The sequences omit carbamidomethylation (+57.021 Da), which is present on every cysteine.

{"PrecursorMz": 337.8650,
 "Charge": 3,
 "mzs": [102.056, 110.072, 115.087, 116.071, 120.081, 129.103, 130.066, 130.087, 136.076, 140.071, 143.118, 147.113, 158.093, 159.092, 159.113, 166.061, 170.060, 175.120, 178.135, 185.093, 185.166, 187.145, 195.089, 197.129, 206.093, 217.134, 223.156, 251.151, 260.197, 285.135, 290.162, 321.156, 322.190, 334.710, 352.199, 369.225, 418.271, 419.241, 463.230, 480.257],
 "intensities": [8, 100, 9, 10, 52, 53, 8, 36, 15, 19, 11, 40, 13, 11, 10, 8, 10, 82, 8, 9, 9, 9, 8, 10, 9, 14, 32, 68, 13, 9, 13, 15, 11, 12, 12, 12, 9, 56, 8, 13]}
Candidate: HLTQIPFR
Posterior probability: 0.90
Mods: none
Calculated mass: 1010.5661 Da
Error: +6.9 ppm
Explained intensity: 52%
Measured neutral mass: 1010.573 Da
Ions assigned: H immonium 110.07, y1 175.12, b2 251.15, y3 419.24, F immonium 120.08, a2 223.16, y1-NH3 158.09, b4 480.26, b3 352.20, y2 322.19, b4-NH3 463.23

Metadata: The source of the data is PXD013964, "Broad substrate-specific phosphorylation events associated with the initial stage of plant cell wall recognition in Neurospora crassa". The sample is from Neurospora crassa. Digestion protease: trypsin. These spectra were measured on Q Exactive.